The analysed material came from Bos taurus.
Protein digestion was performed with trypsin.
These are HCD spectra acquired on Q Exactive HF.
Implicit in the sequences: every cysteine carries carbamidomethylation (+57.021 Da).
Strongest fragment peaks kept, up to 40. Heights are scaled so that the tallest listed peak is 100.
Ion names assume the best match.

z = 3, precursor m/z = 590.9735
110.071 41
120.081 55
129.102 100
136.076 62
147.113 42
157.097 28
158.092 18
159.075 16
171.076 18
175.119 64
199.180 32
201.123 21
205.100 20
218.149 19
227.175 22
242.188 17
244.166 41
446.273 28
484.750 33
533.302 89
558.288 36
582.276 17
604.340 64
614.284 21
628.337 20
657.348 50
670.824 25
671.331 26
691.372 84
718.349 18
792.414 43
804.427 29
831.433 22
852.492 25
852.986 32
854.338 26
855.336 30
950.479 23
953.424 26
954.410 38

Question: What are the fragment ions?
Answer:
- immonium F, 120.08
- y1-NH3, 158.09
- y1, 175.12
- b2, 242.19
- y4, 446.27
- y5, 533.30
- y6, 604.34
- y7, 691.37
- y8, 792.41
- y10, 950.48

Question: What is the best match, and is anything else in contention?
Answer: LKPTM[Oxidation]SFSATSASSLAR [confident]

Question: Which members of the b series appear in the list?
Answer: b2.

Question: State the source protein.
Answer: Protein-glutamine gamma-glutamyltransferase E (TGM3, A6QP57), residues 458 to 474.

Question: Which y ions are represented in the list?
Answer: y1, y4, y5, y6, y7, y8 and y10.